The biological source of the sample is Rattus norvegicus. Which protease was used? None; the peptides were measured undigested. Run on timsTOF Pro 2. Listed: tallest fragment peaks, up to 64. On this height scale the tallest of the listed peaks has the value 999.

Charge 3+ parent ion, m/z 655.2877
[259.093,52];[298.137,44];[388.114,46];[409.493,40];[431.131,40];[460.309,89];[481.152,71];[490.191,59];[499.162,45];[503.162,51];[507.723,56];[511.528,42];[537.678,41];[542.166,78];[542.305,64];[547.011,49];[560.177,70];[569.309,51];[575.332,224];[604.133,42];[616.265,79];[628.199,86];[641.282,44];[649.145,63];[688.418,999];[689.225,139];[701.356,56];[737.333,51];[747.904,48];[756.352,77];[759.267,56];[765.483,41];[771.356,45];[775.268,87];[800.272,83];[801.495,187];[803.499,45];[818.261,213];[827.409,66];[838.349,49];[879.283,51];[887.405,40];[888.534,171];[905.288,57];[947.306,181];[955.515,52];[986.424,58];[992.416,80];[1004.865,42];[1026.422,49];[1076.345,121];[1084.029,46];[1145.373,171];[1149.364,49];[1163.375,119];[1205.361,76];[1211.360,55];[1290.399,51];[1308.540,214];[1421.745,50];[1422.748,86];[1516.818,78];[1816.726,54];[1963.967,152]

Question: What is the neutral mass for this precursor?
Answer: 1962.841 Da, calculated as (m/z − 1.00728) × 3.

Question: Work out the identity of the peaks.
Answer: y4 = 460.309, y5 +D = 575.332, y6 +L = 688.418, y7 +I = 801.495, y8 +S = 888.534, b4 = 431.131, b5 +E = 560.177, b6 +E = 689.225, b7 +E = 818.261, b8 +E = 947.306, b9 +E = 1076.345, b10 +S = 1163.375, y15-H2O++ = 887.405, b5-H2O = 542.166, b10-H2O = 1145.373, internal-EE = 259.093, internal-DEEE = 503.162

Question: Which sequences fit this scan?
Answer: GDEEEEEEESILDTVLK
Confidence: near certain, 99%

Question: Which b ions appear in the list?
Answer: b4, b5, b6, b7, b8, b9 and b10.

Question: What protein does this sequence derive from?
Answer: Complexin-2 (Cplx2, P84087), residues 106 to 122.